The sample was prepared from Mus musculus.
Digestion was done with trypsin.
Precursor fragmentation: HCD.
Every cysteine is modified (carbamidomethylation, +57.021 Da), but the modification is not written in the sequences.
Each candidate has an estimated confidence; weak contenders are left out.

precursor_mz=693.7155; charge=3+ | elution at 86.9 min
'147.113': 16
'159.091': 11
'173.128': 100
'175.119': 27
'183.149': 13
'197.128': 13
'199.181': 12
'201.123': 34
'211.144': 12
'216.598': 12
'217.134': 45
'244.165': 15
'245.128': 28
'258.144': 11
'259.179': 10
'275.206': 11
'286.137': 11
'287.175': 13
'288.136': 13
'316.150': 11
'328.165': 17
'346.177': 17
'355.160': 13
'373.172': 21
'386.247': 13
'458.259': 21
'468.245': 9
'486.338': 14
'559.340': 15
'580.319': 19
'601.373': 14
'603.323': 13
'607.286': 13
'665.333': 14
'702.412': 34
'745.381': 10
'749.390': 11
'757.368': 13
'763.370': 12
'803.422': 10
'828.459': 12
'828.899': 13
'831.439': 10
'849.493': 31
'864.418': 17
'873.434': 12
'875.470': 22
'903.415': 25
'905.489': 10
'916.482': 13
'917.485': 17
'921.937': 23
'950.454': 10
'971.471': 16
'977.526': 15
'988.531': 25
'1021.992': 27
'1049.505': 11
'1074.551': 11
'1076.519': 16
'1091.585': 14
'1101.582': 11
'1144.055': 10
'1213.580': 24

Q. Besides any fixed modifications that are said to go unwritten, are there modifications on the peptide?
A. Yes: oxidation on M4.

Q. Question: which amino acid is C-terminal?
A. Arginine, i.e. R.

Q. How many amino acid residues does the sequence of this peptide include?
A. 17 amino acid residues.

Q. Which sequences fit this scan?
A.
#1 LKEM(ox)FPIINQFTDVLVR - 99%

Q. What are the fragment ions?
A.
ion	m/z
y1	175.119
y4	486.338
y5	601.373
y6	702.412
y7	849.493
y8	977.526
y9	1091.585
b5	665.333
b7	875.470
y9-NH3	1074.551
Probable second peptide in the scan: SLDGIPFTVDACGLIHCIEDFHKK/4 at m/z 693.84, with y1 147.113, b2 201.123, y2 275.206, b3 316.150, b4 373.172, y8 1076.519, y9 1213.580